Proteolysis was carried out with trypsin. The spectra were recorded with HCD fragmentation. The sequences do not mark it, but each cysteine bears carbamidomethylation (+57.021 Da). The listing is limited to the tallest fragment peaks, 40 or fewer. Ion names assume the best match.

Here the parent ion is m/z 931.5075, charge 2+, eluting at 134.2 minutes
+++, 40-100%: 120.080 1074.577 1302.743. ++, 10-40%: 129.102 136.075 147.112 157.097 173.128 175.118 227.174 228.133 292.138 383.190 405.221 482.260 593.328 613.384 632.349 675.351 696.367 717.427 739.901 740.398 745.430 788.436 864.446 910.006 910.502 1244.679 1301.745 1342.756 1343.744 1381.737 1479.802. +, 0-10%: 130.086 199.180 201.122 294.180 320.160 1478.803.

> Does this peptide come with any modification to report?
Yes - carbamylation on the N-terminus.

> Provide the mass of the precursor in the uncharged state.
1861.000 Da, from (m/z − 1.00728) × 2.

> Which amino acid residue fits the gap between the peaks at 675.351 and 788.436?
Measured gap 113.085 versus residue mass 113.084: a match to leucine or isoleucine (L/I).

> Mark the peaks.
mz,ion
147.112,y1
482.260,y4
864.446,y8
1074.577,y10
1244.679,y12
1381.737,y13
1478.803,y14
739.901,y14++
157.097,b1
675.351,b6
788.436,b7
130.086,y1-NH3
129.102,a1
228.133,int(LN)
292.138,int(PHG)
383.190,int(GPLD)
405.221,int(PHGI)
593.328,int(PLGPLD)
120.080,imm F
740.398,y14++ M+1

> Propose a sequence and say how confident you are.
(carb)-ILNPHGIPLGPLDFSTK
Confidence: near certain

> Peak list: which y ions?
y1, y4, y8, y10, y12, y13 and y14.

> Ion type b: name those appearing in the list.
b1, b6 and b7.